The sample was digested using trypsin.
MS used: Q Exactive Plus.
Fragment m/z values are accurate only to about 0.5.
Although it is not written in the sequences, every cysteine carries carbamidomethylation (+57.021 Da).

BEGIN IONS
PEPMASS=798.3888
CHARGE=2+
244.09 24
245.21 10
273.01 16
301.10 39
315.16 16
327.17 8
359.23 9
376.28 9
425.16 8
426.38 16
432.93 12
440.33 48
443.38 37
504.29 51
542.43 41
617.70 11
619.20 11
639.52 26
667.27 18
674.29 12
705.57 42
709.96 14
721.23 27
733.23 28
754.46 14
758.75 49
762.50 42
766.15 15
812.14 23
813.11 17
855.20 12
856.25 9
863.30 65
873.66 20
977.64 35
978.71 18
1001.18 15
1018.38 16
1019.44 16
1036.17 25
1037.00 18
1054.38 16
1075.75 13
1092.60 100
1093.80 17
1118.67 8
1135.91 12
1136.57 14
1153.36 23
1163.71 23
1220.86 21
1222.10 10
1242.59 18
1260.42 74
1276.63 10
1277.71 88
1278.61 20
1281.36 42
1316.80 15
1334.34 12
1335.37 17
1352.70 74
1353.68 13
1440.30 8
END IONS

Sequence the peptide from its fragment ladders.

With m/z 798.3888 and charge 2+, the precursor has a neutral mass of 1594.763 Da.

Here is the y series, read from the C-terminus and starting from water plus a proton (19.018):
y2 244.09: +225.07 = a gap, perhaps K/Q + P
y3 315.16: +71.07 = A
y4 443.38: +128.22 = K/Q
y5 542.43: +99.05 = V
y6 705.57: +163.14 = Y
y8 863.30: +157.73 = a gap, perhaps A + S, or G + T
y9 977.64: +114.34 = N
y10 1092.60: +114.96 = D
y11 1163.71: +71.11 = A
y12 1220.86: +57.15 = G
y13 1277.71: +56.85 = G
Mass difference, last y ion to MH+: 318.06 = an unresolved gap

We read the b series from the N-terminus, starting from a proton (1.007):
b ion 376.28: +375.27 = an unresolved gap
b ion 504.29: +128.01 = a gap, perhaps K/Q, or A + G
b ion 619.20: +114.91 = D
b ion 733.23: +114.03 = N
b ion 1054.38: +321.15 = an unresolved gap
b ion 1352.70: +298.32 = an unresolved gap
Gap from the last b ion to MH+ - H2O: 225.06 = a gap, perhaps K/Q + P

Result: [318.06 Da]GGADN[157.73 Da]YV(K/Q)A[225.07 Da], incomplete where a mass is shown.

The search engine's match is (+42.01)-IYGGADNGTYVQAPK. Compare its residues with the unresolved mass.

318.06: (+42.01)-IY, 318.158 by calculation
157.73: GT, 158.069 by calculation
225.07: PK, 225.148 by calculation
Calculated mass 1594.763 Da; observed 1594.763 Da.

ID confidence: probable
Identified fragments: y2 at 244.09, b2-H2O at 301.10, y3 at 315.16, b3 at 376.28, y4-NH3 at 426.38, y4 at 443.38, b5 at 504.29, y5 at 542.43, b6 at 619.20, y13 2+ at 639.52, y6 at 705.57, y14 2+ at 721.23, b7 at 733.23, y8 at 863.30, y9 at 977.64, y9 isotope at 978.71, b10 at 1054.38, y10 at 1092.60, y10 isotope at 1093.80, b11-NH3 at 1136.57, y11 at 1163.71, y12 at 1220.86, y13 at 1277.71, y13 isotope at 1278.61, b13 at 1352.70, b13 isotope at 1353.68